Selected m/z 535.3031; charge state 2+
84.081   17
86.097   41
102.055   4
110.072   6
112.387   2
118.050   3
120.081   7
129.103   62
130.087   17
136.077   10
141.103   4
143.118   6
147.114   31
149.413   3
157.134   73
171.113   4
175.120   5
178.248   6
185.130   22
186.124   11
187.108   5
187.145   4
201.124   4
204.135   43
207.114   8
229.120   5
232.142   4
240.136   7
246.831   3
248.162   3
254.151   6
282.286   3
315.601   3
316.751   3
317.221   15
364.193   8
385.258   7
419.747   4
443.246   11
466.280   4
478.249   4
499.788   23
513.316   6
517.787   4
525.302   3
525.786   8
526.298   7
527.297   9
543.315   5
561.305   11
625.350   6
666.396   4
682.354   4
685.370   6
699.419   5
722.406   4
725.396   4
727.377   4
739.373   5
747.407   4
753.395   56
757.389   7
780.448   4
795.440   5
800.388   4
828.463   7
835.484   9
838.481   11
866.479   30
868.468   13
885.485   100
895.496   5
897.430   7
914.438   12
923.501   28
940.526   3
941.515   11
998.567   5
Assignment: ALGERPEIGK
Match probability: 99%
Calculated monoisotopic mass: 1068.5928 Da
Cleavages seen: 8 of 9
Measured neutral mass: 1068.592 Da
Stretches of unproven order: P6-E7
Ion assignments:
m/z 147.114: y1
m/z 204.135: y2
m/z 317.221: y3
m/z 543.315: y5
m/z 699.419: y6
m/z 828.463: y7
m/z 885.485: y8
m/z 443.246: y8++
m/z 998.567: y9
m/z 499.788: y9++
m/z 185.130: b2
m/z 527.297: b5
m/z 753.395: b7
m/z 866.479: b8
m/z 923.501: b9
m/z 129.103: y1-H2O
m/z 130.087: y1-NH3
m/z 186.124: y2-H2O
m/z 187.108: y2-NH3
m/z 525.302: y5-H2O
m/z 157.134: a2
m/z 725.396: a7
m/z 838.481: a8
m/z 526.298: prec-H2O++
m/z 143.118: LG-CO internal
m/z 171.113: LG internal
m/z 84.081: immonium K-NH3
m/z 86.097: immonium L/I
m/z 102.055: immonium E

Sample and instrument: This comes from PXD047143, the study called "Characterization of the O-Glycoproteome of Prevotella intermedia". The specimen is from Prevotella intermedia ATCC 25611 = DSM 20706. Conditions of this sample: strain: ATCC 25611. Proteins were digested with trypsin. Spectra were acquired on Orbitrap Fusion Lumos.